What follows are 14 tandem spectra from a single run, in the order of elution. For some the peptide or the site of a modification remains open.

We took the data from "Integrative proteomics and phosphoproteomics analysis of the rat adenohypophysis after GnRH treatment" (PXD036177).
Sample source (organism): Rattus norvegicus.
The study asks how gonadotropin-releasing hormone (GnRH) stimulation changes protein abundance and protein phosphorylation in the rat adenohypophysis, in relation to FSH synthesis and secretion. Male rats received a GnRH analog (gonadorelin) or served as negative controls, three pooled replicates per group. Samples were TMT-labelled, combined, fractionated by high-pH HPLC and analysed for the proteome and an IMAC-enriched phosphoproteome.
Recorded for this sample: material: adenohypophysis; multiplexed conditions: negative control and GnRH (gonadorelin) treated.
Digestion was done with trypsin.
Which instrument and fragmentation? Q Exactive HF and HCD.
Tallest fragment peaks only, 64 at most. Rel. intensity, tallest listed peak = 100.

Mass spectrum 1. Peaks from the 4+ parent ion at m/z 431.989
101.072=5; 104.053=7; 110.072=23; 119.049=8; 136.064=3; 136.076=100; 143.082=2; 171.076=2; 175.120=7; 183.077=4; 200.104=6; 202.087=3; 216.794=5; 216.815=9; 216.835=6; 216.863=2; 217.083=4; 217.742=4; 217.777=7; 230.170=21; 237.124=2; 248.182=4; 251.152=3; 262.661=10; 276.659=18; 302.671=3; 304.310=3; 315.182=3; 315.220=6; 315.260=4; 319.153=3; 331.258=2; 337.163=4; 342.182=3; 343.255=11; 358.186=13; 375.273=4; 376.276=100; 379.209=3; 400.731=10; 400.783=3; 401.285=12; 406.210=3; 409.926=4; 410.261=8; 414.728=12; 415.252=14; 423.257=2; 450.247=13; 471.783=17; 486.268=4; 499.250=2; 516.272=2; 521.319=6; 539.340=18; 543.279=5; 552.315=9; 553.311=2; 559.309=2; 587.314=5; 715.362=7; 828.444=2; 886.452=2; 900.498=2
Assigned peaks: y1 +K(tmt) at 376.276, y2 +Y at 539.340, b2 +AQ at 200.104, b3 +H at 337.163, b4 +L at 450.247, b6 +HQ at 715.362, b6++ at 358.186, b7 +L at 828.444, b7++ at 414.728, b10++ +AAD at 543.279, b2-NH3 at 183.077, b3-H2O at 319.153, int AA at 143.082, int DT at 217.083, int HL at 251.152, int QHL at 379.209, int QHLH at 516.272, immonium Q at 101.072, immonium H at 110.072, immonium Y at 136.076, intact tag at 230.170
Assignment: AQHLHQLAADTYK(tmt)
How sure: 99%
Alternatives: none

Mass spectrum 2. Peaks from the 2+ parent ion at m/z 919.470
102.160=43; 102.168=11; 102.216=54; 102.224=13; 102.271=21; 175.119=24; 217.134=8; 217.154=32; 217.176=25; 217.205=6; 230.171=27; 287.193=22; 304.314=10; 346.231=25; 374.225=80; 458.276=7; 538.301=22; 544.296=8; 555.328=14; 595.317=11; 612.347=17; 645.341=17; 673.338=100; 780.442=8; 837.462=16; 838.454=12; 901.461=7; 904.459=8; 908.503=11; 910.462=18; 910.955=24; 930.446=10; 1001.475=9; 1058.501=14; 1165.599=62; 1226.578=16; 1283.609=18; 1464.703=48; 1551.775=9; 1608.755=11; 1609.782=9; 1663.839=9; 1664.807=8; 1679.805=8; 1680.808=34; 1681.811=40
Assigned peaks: y1 +R at 175.119, y4 +P(ox)GL at 458.276, y5 +P at 555.328, y6 +G at 612.347, y8 +PA at 780.442, y9 +G at 837.462, y10 +A at 908.503, y13 +P(ox)GS at 1165.599, y16 +P(ox)GE at 1464.703, b1 +(tmt)-G at 287.193, b2 +S at 374.225, b4 +P(ox)G at 544.296, b5 +E at 673.338, b8 +P(ox)GS at 930.446, b9 +A at 1001.475, b10 +G at 1058.501, b12 +PA at 1226.578, b13 +G at 1283.609, b17 at 1663.839, y5-NH3 at 538.301, y6-NH3 at 595.317, a2 at 346.231, a5 at 645.341, p-H2O++ at 910.462, p-NH3++ at 910.955, intact tag at 230.171
Assignment: (tmt)-GSP(ox)GEP(ox)GSAGPAGPP(ox)GLR
How sure: 75%
Alternatives: none

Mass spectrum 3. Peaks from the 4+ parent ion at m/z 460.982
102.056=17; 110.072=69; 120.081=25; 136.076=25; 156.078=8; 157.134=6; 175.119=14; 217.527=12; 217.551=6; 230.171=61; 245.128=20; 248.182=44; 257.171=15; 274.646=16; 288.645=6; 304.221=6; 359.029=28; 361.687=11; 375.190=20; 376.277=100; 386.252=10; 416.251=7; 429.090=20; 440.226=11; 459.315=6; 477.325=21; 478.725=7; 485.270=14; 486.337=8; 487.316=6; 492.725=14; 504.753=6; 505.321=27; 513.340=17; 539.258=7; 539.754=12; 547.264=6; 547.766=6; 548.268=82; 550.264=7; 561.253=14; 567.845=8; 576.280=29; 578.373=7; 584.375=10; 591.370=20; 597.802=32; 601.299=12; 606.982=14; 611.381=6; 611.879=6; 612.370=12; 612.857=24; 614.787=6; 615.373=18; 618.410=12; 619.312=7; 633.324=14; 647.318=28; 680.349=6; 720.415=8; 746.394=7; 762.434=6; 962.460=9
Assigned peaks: no assignments
Assignment: not identified

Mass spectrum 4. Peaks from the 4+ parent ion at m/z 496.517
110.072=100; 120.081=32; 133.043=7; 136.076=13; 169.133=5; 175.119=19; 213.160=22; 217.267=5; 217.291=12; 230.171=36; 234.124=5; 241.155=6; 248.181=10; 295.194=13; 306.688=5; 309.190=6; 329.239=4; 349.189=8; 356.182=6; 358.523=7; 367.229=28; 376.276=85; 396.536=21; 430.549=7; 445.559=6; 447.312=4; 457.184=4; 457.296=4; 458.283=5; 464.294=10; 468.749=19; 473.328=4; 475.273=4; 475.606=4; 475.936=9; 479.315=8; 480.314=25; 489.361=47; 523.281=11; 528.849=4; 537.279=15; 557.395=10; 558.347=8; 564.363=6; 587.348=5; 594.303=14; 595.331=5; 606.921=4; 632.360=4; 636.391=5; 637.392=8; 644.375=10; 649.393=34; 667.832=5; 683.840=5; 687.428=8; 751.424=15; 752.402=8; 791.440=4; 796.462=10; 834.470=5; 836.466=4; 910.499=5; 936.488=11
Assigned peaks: y1 +K(tmt) at 376.276, y2 +L at 489.361, y3 +C(cam) at 649.393, y4 +F at 796.462, y5 +N at 910.499, y9++ at 683.840, b1 +(tmt)-H at 367.229, b2 +I at 480.314, b3++ +H at 309.190, b6 +GFD at 936.488, b6++ at 468.749, b7++ +H at 537.279, b7+++ at 358.523, b8++ +N at 594.303, b8+++ at 396.536, b9++ +F at 667.832, b9+++ at 445.559, y3-NH3 at 632.360, int HGFD at 457.184, immonium H at 110.072, immonium F at 120.081, immonium C(cam) at 133.043, intact tag at 230.171
Assignment: (tmt)-HIHGFDHNFC(cam)LK(tmt)
How sure: 99%
Alternatives: none

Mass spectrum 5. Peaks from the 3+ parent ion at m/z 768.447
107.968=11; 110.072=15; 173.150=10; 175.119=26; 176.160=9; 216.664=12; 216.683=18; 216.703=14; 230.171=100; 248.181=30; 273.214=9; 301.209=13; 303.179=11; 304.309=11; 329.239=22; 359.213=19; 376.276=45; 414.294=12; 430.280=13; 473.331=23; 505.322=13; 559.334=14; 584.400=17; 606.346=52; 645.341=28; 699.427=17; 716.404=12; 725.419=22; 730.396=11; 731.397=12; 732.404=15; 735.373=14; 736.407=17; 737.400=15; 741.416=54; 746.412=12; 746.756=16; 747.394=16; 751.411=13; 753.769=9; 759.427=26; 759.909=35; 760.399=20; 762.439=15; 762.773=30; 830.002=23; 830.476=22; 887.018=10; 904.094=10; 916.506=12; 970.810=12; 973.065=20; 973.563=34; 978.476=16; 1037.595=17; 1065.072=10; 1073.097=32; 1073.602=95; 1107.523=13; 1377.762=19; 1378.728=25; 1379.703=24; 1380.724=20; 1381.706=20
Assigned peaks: y1 +K(tmt) at 376.276, y2 +P at 473.331, y10++ at 830.002, y11++ +N at 887.018, y13++ +AT at 973.065, b1 +(tmt)-E at 359.213, b4 +ATN at 645.341, p-H2O+++ at 762.439, p-NH3+++ at 762.773, intact tag at 230.171, y13++ M+1 at 973.563
Assignment: (tmt)-EATNPPIIQEEK(tmt)PK(tmt) and a sodium ion in place of a proton (+21.982 Da), position not fixed by the fragments
How sure: 40%
Alternatives: none

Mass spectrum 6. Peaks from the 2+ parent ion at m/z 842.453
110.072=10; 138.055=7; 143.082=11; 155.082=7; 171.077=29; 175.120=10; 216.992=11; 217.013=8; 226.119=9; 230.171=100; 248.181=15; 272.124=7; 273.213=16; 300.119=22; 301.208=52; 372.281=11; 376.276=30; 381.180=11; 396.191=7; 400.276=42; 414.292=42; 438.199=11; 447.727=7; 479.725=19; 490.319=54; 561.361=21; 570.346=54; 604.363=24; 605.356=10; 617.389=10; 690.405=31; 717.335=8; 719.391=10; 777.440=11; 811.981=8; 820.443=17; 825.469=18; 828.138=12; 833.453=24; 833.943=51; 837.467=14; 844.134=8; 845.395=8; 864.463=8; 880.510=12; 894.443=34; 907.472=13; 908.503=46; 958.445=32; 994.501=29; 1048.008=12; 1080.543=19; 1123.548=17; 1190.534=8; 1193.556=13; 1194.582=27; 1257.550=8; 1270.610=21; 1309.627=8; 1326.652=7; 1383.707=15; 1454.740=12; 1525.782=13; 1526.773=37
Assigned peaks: y1 +K(tmt) at 376.276, y2 +N at 490.319, y3 +N at 604.363, y4 +N(deam) at 719.391, y5 +T at 820.443, y6 +S at 907.472, y7 +S at 994.501, y8 +E at 1123.548, y9 +F at 1270.610, y10 +L at 1383.707, b1 +(tmt)-A at 301.208, b2 +L at 414.292, b3 +F at 561.361, b4 +E at 690.405, b5 +S at 777.440, b6 +S at 864.463, b8 +TN(deam) at 1080.543, b9 +N at 1194.582, a1 at 273.213, p-H2O++ at 833.453, p-NH3++ at 833.943, intact tag at 230.171
Assignment: (tmt)-ALFESSTN(deam)NNK(tmt)
How sure: 90%
Alternatives: (tmt)-ALFESSTNN(deam)NK(tmt) - 10%
The doubt is over which residue is modified.

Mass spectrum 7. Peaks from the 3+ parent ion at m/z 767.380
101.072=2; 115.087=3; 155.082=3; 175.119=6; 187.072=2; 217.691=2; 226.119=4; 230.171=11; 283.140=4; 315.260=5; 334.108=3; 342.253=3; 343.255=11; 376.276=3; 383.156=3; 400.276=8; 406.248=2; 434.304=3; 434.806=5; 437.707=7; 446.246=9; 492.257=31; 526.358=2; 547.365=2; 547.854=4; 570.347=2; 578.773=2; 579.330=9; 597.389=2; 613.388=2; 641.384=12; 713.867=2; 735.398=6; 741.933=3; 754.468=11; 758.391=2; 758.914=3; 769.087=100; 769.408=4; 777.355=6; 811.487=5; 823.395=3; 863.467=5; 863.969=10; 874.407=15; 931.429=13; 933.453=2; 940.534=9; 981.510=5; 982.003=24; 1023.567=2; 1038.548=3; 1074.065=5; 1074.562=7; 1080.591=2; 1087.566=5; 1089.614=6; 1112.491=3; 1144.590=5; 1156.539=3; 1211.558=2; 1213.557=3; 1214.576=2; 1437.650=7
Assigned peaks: y1 +R at 175.119, y4 +P(ox)GF at 492.257, y7 +P(ox)GD at 777.355, y8 +P at 874.407, y8++ at 437.707, y9 +G at 931.429, y11 +PQ at 1156.539, y11++ at 578.773, y12 +G at 1213.557, b2 +(tmt)-GL at 400.276, b4 +P(ox)G at 570.347, b5 +A at 641.384, b6 +L at 754.468, b7 +G at 811.487, b8 +E at 940.534, b9 +M(ox) at 1087.566, b10 +G at 1144.590, b9-CH4SO at 1023.567, b10-CH4SO at 1080.591, a5 at 613.388, int GPQ at 283.140, int GEM(ox) at 334.108, int PP(ox)GD at 383.156, immonium Q at 101.072, intact tag at 230.171
Assignment: (tmt)-GLP(ox)GALGEM(ox)GPQGPP(ox)GDP(ox)GFR
How sure: 70%
Alternatives: none

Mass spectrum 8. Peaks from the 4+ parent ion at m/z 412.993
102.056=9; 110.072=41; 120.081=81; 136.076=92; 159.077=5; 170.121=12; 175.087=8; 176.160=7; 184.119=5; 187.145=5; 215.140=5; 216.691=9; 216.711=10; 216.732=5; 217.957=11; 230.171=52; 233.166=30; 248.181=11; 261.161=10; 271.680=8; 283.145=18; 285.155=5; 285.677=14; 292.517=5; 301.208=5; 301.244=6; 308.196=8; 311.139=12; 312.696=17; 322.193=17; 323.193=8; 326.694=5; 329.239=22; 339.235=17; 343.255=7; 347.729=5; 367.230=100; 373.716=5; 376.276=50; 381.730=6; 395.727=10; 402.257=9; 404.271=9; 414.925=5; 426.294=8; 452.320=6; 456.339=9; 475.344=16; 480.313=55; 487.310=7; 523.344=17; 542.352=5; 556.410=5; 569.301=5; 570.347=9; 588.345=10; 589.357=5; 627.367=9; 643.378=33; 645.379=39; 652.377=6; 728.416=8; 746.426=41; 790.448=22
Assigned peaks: y1 +K(tmt) at 376.276, y4 +GET(-h2o) at 645.379, y4++ at 323.193, y5 +T at 746.426, y5++ at 373.716, b1 +(tmt)-H at 367.230, b1++ at 184.119, b2 +I at 480.313, b3 +Y at 643.378, b3++ at 322.193, b4 +F at 790.448, b4++ at 395.727, y3-H2O at 570.347, y3-H2O++ at 285.677, y4-H2O at 627.367, y5-H2O at 728.416, a1 at 339.235, a2 at 452.320, int TG at 159.077, int IT-CO at 187.145, int IT at 215.140, int FI-CO at 233.166, int FI at 261.161, int YF-CO at 283.145, int YF at 311.139, immonium E at 102.056, immonium H at 110.072, immonium F at 120.081, immonium Y at 136.076, intact tag at 230.171
Assignment: (tmt)-HIYFITGET(-h2o)K(tmt)
How sure: 55%
Alternatives: (tmt)-HIYFITGE(-h2o)TK(tmt) - 35%
The doubt is over which residue is modified.

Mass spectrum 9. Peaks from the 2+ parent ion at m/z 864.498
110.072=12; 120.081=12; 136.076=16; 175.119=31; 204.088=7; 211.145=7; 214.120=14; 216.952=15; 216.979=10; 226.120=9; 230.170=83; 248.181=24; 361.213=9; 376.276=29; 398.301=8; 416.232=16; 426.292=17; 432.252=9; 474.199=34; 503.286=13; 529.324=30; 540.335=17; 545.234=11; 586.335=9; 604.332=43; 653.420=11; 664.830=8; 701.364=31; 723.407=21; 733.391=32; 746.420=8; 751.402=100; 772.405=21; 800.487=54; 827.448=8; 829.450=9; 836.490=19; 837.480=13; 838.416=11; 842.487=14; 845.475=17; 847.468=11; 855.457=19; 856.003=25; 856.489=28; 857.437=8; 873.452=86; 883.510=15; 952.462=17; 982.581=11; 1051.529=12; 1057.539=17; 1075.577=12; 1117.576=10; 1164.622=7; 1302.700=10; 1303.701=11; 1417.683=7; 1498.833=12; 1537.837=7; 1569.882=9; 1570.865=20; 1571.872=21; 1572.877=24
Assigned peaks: y1 +R at 175.119, y6 at 746.420, y9 +TEV at 1075.577, y11 +NL at 1302.700, b2 +(tmt)-PV at 426.292, b3 +N at 540.335, b4 +L at 653.420, b6 +TE at 883.510, b7 +V at 982.581, a2 at 398.301, intact tag at 230.170, y11 M+1 at 1303.701
Assignment: (tmt)-PVNLTEVTTLQQR
How sure: 80%
Alternatives: none

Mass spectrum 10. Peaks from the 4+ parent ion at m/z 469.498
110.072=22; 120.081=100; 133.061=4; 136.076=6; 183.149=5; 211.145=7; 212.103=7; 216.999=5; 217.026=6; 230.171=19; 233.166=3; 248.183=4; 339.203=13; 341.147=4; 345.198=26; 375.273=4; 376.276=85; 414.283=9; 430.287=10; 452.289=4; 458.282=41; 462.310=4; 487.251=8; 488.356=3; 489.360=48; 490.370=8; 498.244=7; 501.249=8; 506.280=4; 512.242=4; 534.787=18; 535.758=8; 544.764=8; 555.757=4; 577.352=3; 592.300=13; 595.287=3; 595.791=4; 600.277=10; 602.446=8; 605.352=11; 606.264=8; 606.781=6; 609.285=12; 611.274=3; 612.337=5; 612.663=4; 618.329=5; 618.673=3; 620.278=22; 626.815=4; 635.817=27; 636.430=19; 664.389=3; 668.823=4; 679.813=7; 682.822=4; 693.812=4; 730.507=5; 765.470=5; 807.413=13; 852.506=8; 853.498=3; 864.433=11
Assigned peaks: no assignments
Assignment: none found

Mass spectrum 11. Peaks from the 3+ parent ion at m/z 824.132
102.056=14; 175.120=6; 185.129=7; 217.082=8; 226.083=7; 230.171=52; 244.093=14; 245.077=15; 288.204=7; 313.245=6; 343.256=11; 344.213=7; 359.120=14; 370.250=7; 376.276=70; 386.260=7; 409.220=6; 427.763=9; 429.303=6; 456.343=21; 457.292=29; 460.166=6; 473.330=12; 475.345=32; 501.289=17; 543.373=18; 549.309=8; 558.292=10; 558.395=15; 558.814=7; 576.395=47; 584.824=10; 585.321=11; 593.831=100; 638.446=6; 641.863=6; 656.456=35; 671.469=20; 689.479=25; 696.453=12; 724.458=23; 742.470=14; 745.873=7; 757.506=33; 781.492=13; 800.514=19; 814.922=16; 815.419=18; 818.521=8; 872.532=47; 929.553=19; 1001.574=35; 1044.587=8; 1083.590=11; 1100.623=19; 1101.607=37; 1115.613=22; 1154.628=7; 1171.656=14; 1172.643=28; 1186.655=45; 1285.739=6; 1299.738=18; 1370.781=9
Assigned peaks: y1 +K(tmt) at 376.276, y2 +V at 475.345, y3 +T at 576.395, y4 +L at 689.479, y5 +E at 818.521, y6 +E(-h2o) at 929.553, y8 +GN at 1100.623, y9 +A at 1171.656, b1 +(tmt)-L at 343.256, b2 +I at 456.343, b3 +S at 543.373, b4 +L at 656.456, b5 +T at 757.506, b6 +D at 872.532, b7 +E at 1001.574, b8 +N at 1115.613, b9 +A at 1186.655, b10 +L at 1299.738, b11 +A at 1370.781, y4-H2O at 671.469, y5-H2O at 800.514, y8-NH3 at 1083.590, y9-NH3 at 1154.628, b4-H2O at 638.446, int AL at 185.129, int TD at 217.082, int NE(-h2o) at 226.083, int EN at 244.093, int DE at 245.077, int DEN at 359.120, int TDEN at 460.166, immonium E at 102.056, intact tag at 230.171
Assignment: (tmt)-LISLTDENALAGNE(-h2o)ELTVK(tmt)
How sure: 70%
Alternatives: (tmt)-LISLTDENALAGNEE(-h2o)LTVK(tmt) - 15%
The doubt is over which residue is modified.

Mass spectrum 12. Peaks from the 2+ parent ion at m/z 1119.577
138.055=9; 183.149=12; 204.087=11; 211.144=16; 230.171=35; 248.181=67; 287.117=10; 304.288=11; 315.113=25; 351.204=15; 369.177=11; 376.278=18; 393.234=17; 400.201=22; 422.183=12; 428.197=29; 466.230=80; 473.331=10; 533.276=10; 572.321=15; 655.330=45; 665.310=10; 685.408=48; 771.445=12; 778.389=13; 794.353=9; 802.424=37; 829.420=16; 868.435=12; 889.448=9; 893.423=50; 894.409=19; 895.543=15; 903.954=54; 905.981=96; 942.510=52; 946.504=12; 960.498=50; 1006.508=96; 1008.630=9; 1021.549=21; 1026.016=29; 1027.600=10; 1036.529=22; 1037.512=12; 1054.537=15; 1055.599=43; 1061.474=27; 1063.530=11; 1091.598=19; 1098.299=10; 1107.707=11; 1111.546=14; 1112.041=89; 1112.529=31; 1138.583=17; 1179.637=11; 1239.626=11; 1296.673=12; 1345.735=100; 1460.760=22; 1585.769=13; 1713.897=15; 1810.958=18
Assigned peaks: y3 +SC(cam)R at 422.183, y7 at 802.424, y9 +SF at 1036.529, y12 +PIV at 1345.735, y13 +D at 1460.760, y16 +PGV at 1713.897, y17 +P at 1810.958, y17++ at 905.981, b2 +LP at 211.144, b4 +GC(cam) at 428.197, b8 at 778.389, b9 +D at 893.423, a2 at 183.149, a4 at 400.201, int PGC(cam) at 315.113, int PPGV at 351.204, int PGVD at 369.177, int PPGVD at 466.230
Assignment: LPGC(cam)PPGVDPIVSFPVALSC(cam)R
How sure: 90%
Alternatives: none

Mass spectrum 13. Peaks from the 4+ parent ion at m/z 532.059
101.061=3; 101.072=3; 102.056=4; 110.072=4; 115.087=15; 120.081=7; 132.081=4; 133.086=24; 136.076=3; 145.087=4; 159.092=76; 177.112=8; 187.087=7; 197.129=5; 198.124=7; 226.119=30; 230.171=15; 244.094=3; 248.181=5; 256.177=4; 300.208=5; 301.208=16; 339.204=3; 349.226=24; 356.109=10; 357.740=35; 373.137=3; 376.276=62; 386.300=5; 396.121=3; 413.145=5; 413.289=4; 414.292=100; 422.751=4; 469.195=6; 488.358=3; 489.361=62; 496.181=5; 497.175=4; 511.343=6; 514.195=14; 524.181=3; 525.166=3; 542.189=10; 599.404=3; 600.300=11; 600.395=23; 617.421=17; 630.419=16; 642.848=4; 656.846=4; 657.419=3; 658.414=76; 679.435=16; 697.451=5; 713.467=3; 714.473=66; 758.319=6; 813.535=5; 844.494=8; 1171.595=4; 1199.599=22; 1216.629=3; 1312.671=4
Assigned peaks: y1 +K(tmt) at 376.276, y2 +I at 489.361, y3 +Q at 617.421, y4 +P at 714.473, y4++ at 357.740, y5 +V at 813.535, b1 +(tmt)-A at 301.208, b2 +L at 414.292, b3 +P at 511.343, b4 +F at 658.414, b5 +W at 844.494, b8 +N(-nh3)EE at 1199.599, b9 +I at 1312.671, y3-NH3 at 600.395, y4-NH3 at 697.451, y4-NH3++ at 349.226, a2 at 386.300, a4 at 630.419, a8 at 1171.595, int VP at 197.129, int PQ-CO at 198.124, int PQ at 226.119, int PQI at 339.204, int N(-nh3)EE at 356.109, int WN(-nh3)E at 413.145, int N(-nh3)EEI at 469.195, int WN(-nh3)EE at 542.189, immonium Q at 101.072, immonium E at 102.056, immonium F at 120.081, immonium W at 159.092, intact tag at 230.171
Assignment: (tmt)-ALPFWN(-nh3)EEIVPQIK(tmt)
How sure: 70%
Alternatives: none

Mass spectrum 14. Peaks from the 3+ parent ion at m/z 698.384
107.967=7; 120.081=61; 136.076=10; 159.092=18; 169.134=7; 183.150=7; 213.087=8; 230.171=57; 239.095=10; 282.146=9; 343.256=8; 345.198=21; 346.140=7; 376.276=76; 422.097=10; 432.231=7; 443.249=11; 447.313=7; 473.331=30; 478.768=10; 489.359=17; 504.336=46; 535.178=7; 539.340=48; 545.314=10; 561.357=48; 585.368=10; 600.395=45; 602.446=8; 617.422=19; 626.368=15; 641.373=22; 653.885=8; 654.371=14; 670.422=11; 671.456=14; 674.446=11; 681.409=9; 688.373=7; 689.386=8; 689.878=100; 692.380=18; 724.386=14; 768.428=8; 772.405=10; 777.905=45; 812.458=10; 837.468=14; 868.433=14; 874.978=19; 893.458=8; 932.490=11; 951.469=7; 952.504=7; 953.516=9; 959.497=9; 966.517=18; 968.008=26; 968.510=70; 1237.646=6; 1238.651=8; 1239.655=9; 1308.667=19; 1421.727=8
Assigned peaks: y1 +K(tmt) at 376.276, y2 +Y at 539.340, y13++ at 874.978, b1 +(tmt)-D at 345.198, b2 +S at 432.231, b3 +I at 545.314, b4 +F at 692.380, b6 +SN at 893.458, y4-NH3 at 772.405, immonium F at 120.081, immonium Y at 136.076, intact tag at 230.171
Assignment: (tmt)-DSIFSNLIGQLDYK(tmt) plus a sodium ion in place of a proton (+21.982 Da), site not determined
How sure: 90%
Alternatives: none